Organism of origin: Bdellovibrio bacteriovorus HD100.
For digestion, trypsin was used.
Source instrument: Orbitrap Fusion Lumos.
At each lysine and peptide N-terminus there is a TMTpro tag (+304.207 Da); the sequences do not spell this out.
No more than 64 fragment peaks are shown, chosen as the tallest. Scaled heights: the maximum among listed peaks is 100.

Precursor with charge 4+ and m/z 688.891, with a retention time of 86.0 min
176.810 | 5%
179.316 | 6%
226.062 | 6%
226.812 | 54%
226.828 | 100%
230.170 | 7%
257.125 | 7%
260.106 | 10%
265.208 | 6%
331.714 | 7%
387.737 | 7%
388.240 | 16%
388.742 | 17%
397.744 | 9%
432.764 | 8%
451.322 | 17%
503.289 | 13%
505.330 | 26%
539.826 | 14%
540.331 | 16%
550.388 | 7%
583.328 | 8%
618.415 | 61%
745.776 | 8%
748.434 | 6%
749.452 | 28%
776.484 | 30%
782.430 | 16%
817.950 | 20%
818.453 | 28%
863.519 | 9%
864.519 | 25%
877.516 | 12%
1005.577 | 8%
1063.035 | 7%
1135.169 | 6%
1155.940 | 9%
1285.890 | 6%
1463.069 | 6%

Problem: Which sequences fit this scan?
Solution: TVLMQQIANAITHNHPEVK
Confidence in the match: 0.99

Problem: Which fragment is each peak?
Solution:
- int ANA, 257.13
- y4^2+, 388.74
- y1, 451.32
- b2, 505.33
- y2, 550.39
- y13^3+, 583.33
- b3, 618.42
- b4, 749.45
- y4, 776.48
- y11^2+, 782.43
- y12^2+, 817.95
- y12^2+ isotope, 818.45
- b5, 877.52
- b6, 1005.58

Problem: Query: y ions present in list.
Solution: y1, y2, y4, y11, y12 and y13.

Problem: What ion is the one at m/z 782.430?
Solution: The peak at m/z 782.430 is the ion y11^2+, which here means the last 11 residues (NAITHNHPEVK), charge 2+.

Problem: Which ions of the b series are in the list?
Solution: b2, b3, b4, b5 and b6.

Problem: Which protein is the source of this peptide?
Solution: Transcription termination factor Rho (rho, Q6MRL2), residues 346 to 364.